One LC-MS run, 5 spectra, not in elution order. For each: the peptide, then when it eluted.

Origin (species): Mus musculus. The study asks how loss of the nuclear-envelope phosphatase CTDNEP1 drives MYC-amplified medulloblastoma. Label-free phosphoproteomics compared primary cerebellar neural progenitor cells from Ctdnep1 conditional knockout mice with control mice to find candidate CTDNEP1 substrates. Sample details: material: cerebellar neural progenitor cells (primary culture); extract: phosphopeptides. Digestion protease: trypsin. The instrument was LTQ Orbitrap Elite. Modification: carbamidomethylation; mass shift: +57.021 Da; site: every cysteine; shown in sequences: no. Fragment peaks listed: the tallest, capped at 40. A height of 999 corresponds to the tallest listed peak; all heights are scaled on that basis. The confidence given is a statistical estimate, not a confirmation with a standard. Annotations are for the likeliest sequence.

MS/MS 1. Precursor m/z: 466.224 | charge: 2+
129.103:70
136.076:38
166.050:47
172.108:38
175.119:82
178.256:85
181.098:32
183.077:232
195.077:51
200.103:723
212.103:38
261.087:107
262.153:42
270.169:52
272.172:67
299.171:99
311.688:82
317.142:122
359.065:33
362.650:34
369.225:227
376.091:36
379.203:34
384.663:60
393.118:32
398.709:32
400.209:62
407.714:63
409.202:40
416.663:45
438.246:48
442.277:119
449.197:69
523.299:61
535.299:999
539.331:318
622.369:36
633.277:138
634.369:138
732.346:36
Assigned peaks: 175.119: y1 +R | 272.172: y2 +P | 369.225: y3 +P | 633.277: y5 +PS[+79.9663] | 317.142: y5^2 | 732.346: y6 +V | 200.103: b2 +AQ | 299.171: b3 +V | 438.246: y4-98 | 535.299: y5-98 | 634.369: y6-98 | 183.077: b2-17 | 172.108: a2
Proposed sequence: AQVPS[+79.9663]PPR
Match confidence: very high
tR = 51.4 min

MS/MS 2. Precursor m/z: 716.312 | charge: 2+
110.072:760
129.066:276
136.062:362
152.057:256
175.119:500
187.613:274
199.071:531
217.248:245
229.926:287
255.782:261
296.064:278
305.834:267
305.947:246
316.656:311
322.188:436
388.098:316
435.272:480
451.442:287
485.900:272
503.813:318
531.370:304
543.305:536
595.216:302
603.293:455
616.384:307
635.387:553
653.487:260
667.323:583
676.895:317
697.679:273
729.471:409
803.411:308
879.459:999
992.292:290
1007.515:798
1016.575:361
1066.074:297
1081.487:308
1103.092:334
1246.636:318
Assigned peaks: 175.119: y1 +R | 322.188: y2 +F | 435.272: y3 +L | 635.387: y5 +TV | 879.459: y7 +ED | 1007.515: y8 +Q | 129.066: b2 +AG | 296.064: b3 +S[+79.9663] | 603.293: y10-98^2 | 667.323: prec-98^2
Proposed sequence: AGS[+79.9663]EQEDTVLFR
Match confidence: very high
tR = 118.3 min

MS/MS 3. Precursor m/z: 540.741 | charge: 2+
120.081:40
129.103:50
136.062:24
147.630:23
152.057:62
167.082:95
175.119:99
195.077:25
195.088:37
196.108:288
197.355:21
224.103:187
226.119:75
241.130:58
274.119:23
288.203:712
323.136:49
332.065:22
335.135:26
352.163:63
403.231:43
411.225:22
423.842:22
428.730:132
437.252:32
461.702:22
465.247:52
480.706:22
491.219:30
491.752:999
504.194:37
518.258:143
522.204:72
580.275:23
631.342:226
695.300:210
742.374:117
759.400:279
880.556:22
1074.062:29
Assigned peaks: 175.119: y1 +R | 288.203: y2 +I | 403.231: y3 +D | 518.258: y4 +D | 631.342: y5 +L | 759.400: y6 +Q | 428.730: y7^2 +P | 742.374: y6-17 | 224.103: b3-98 | 352.163: b4-98 | 465.247: b5-98 | 580.275: b6-98 | 695.300: b7-98 | 491.752: prec-98^2 | 226.119: int(PQ)
Proposed sequence: GS[+79.9663]PQLDDIR
Match confidence: very high
tR = 70.5 min

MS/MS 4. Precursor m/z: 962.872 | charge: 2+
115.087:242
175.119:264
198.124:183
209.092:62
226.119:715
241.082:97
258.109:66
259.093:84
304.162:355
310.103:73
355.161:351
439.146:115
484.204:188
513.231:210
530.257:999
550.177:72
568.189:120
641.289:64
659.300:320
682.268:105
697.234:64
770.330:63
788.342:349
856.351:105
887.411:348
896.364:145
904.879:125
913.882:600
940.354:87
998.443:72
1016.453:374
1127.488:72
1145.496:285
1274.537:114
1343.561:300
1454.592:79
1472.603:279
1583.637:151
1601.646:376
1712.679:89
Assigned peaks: 175.119: y1 +R | 304.162: y2 +E | 530.257: y4 +PE | 659.300: y5 +E | 788.342: y6 +E | 887.411: y7 +V | 1016.453: y8 +E | 1145.496: y9 +E | 1274.537: y10 +E | 226.119: b2 +PQ | 355.161: b3 +E | 484.204: b4 +E | 513.231: y4-17 | 641.289: y5-18 | 770.330: y6-18 | 998.443: y8-18 | 1127.488: y9-18 | 1343.561: y11-98 | 1472.603: y12-98 | 1601.646: y13-98 | 209.092: b2-17 | 682.268: b6-98 | 940.354: b8-98 | 198.124: a2 | 913.882: prec-98^2 | 241.082: int(EE-18) | 258.109: int(QE) | 259.093: int(EE)
Proposed sequence: PQEES[+79.9663]EEEVEEPEER
Match confidence: very high
tR = 191.7 min

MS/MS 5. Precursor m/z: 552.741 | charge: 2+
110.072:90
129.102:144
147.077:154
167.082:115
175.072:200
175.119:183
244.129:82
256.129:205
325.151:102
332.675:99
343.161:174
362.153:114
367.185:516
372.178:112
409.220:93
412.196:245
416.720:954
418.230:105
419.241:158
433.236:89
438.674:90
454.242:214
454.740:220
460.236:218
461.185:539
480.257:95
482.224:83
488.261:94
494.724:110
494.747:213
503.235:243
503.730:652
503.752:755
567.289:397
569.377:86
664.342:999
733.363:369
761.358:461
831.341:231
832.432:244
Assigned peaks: 175.119: y1 +R | 409.220: y3 +SF | 480.257: y4 +A | 567.289: y5 +S | 664.342: y6 +P | 332.675: y6^2 | 831.341: y7 +S[+79.9663] | 175.072: b2 +SS | 733.363: y7-98 | 367.185: y7-98^2 | 832.432: y8-98 | 416.720: y8-98^2 | 460.236: y9-98^2 | 256.129: b3-18 | 343.161: b4-98 | 147.077: a2 | 503.752: prec-98^2
Proposed sequence: SSVS[+79.9663]PSASFR
Match confidence: very high
tR = 60.7 min